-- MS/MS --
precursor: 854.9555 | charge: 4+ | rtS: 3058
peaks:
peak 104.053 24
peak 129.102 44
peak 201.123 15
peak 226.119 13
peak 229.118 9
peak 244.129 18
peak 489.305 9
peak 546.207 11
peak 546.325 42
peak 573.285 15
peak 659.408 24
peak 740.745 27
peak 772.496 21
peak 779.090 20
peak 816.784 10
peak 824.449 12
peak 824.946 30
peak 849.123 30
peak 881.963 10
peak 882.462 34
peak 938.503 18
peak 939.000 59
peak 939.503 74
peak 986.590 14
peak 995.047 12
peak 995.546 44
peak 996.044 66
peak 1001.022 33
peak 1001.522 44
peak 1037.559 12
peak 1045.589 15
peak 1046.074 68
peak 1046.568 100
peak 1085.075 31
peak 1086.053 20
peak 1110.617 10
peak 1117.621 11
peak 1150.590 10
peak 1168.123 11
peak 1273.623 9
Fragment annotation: b18 2+ isotope 1001.522 | y1-H2O 129.102 | y5 546.325 | b18 2+ 1001.022 | b20 2+ 1085.075 | immonium M 104.053 | y6 659.408 | y7 772.496 | y9 986.590 | y10 1117.621 | PAMMD internal 546.207 | b21 2+ 1150.590 | y4 489.305 | b23 2+ 1273.623
Proposed sequence: KTPGSPWKITYPLSLDTDPAMMDVLLGTLQK
Match probability: 90%
Competing matches: nothing close
Chemical formula: C155H250N36O46S2
Monoisotopic mass: 3415.7771 Da
Intensity explained: 30%
Cleavages seen: 9 of 30
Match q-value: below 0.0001
Taxon: Akkermansia muciniphila
Order not shown by the fragments: K1-D18, P19-A20, T28-K31

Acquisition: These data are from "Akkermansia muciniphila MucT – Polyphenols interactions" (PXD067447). The material is from Akkermansia muciniphila ATCC BAA-835. Sample details: strain: MucT (ATCC BAA-835); material: cells; medium: basal medium; treatment: vehicle control; time: 12 h. Protease for the digest: trypsin. Spectra from Orbitrap Exploris 480, fragmentation method HCD.